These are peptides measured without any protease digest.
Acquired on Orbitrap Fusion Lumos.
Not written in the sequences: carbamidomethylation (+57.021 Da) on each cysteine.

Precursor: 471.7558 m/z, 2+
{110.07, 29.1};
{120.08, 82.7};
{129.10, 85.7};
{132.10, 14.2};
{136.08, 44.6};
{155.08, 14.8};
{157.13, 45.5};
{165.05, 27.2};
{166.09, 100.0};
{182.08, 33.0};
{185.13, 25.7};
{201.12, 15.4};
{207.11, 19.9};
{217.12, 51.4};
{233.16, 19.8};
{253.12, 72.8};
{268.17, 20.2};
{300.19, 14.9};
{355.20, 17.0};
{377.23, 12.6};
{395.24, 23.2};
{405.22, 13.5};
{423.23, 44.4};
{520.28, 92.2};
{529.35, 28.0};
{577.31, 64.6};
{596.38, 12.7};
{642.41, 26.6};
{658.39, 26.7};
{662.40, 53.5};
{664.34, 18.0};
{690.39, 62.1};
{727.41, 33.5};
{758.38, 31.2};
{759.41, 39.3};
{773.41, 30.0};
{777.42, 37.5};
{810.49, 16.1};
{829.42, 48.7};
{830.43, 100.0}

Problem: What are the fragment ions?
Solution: 110.07 (Imm-H), 120.08 (Imm-F), 155.08 (int PG), 157.13 (a2+), 166.09 (y1+), 185.13 (b2+), 201.12 (int IS), 253.12 (y2+), 268.17 (b3-H2O+), 355.20 (int PGIS), 395.24 (a4+), 405.22 (b4-H2O+), 423.23 (b4+), 520.28 (y5+), 577.31 (b6+), 662.40 (a7+), 690.39 (b7+), 758.38 (y7+), 759.41 (b8-H2O+), 777.42 (b8+), 829.42 (y8+)

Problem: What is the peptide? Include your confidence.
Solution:
1. LATHPGISF | 0.99

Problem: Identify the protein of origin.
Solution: General transcription factor 3C polypeptide 1 (GTF3C1, Q12789, Homo sapiens), residues 51 to 59.

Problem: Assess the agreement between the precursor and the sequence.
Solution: Using the theoretical m/z of 471.7558, one obtains an error of 0.0 ppm.

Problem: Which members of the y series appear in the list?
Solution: y1, y2, y5, y7 and y8.

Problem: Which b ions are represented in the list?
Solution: b2, b4, b6, b7 and b8.